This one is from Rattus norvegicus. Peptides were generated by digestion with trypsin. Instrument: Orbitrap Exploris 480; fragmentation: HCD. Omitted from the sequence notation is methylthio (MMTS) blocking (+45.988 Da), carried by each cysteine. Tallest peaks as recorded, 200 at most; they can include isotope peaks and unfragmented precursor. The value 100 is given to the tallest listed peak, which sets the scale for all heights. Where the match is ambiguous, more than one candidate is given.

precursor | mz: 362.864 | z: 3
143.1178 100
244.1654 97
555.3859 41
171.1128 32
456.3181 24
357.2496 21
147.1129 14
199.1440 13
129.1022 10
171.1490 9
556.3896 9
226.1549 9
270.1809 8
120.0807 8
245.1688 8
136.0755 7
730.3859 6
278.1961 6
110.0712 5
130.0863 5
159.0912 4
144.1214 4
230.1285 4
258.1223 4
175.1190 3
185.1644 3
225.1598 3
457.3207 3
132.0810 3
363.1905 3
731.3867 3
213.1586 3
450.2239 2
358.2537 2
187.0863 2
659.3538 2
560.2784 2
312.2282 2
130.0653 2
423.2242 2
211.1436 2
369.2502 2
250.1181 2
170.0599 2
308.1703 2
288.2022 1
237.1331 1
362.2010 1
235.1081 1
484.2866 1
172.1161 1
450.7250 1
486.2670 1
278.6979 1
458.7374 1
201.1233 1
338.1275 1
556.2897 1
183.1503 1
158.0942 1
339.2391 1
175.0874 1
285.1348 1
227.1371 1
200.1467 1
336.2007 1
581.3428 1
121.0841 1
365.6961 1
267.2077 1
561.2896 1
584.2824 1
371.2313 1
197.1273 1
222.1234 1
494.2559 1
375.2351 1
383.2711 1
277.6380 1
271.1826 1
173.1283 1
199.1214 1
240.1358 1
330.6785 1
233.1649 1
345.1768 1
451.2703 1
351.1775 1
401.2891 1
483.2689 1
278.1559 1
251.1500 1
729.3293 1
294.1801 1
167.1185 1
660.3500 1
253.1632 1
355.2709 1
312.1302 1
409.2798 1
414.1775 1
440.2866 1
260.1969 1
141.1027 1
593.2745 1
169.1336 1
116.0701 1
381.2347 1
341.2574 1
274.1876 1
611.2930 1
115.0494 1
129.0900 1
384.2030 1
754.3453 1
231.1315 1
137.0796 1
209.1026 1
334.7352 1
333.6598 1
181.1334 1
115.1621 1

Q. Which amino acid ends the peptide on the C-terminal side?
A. K (lysine).

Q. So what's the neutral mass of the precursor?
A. 1085.570 Da, where the mass equals 3 times (m/z − 1.00728).

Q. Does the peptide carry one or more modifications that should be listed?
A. None to report.

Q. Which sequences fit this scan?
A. VAWAVHFEK
Confidence: high, 99%

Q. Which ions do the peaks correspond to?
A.
110.0712  imm. H
120.0807  imm. F
121.0841  imm. F 13C
129.1022  y1-18
130.0863  y1-17
143.1178  a2
144.1214  a2 13C
147.1129  y1
159.0912  imm. W
171.1128  b2
172.1161  b2 13C
308.1703  int AVH
365.6961  y6^2+
384.2030  int VHF
414.1775  int HFE
423.2242  y3
450.2239  y7-17^2+
450.7250  y7-17^2+ 13C
458.7374  y7^2+
494.2559  y8^2+
560.2784  y4
659.3538  y5
730.3859  y6
731.3867  y6 13C

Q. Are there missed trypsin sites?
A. There are none.

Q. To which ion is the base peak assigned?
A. Assignment for m/z 143.1178: a2, i.e. the first 2 residues (VA), charge 1+, minus CO.

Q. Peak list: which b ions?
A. b2.